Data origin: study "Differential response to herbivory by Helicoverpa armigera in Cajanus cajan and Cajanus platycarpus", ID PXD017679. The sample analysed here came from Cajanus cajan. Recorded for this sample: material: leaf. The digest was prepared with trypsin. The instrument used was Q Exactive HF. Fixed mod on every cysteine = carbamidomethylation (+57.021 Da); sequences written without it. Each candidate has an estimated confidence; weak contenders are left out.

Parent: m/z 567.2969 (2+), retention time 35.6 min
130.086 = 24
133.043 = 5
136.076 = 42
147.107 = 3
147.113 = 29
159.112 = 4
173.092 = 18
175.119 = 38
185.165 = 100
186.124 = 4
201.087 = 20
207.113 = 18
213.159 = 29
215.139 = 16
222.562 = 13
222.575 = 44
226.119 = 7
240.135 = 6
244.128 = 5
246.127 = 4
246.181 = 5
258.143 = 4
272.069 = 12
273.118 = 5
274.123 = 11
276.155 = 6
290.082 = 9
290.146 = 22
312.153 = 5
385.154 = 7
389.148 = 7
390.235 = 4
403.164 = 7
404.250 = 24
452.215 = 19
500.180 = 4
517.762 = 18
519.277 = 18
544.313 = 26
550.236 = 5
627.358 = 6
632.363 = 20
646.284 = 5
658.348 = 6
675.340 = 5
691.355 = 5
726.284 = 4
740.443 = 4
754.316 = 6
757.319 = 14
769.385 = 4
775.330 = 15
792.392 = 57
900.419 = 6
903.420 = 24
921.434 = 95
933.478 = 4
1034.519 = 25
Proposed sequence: VLECLDKEK
Confidence in the match: confident
Molecular formula: C48H84N12O17S
Mass error: -0.5 ppm
Share of listed intensity explained: 59%
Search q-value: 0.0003
Protein match: E1 ubiquitin-activating enzyme (KK1_042534, A0A151R178)
Protein's organism: Cajanus cajan
Residues whose order the peaks leave open: none
Annotated peaks:
130.086 = 24 (y1-NH3)
133.043 = 5 (imm. C(cam))
136.076 = 42 (none)
147.107 = 3 (none)
147.113 = 29 (y1)
159.112 = 4 (none)
173.092 = 18 (none)
175.119 = 38 (none)
185.165 = 100 (a2)
186.124 = 4 (none)
201.087 = 20 (none)
207.113 = 18 (none)
213.159 = 29 (b2)
215.139 = 16 (none)
222.562 = 13 (none)
222.575 = 44 (none)
226.119 = 7 (none)
240.135 = 6 (none)
244.128 = 5 (int(DK))
246.127 = 4 (int(CL-CO))
246.181 = 5 (none)
258.143 = 4 (y2-H2O)
272.069 = 12 (int(EC-H2O))
273.118 = 5 (none)
274.123 = 11 (int(CL))
276.155 = 6 (y2)
290.082 = 9 (int(EC))
290.146 = 22 (none)
312.153 = 5 (none)
385.154 = 7 (int(LEC-H2O))
389.148 = 7 (int(CLD))
390.235 = 4 (none)
403.164 = 7 (int(LEC))
404.250 = 24 (y3)
452.215 = 19 (y7-H2O^2)
500.180 = 4 (none)
517.762 = 18 (y8^2)
519.277 = 18 (y4)
544.313 = 26 (none)
550.236 = 5 (none)
627.358 = 6 (none)
632.363 = 20 (y5)
646.284 = 5 (none)
658.348 = 6 (none)
675.340 = 5 (none)
691.355 = 5 (none)
726.284 = 4 (none)
740.443 = 4 (none)
754.316 = 6 (none)
757.319 = 14 (none)
769.385 = 4 (none)
775.330 = 15 (none)
792.392 = 57 (y6)
900.419 = 6 (none)
903.420 = 24 (y7-H2O)
921.434 = 95 (y7)
933.478 = 4 (none)
1034.519 = 25 (y8)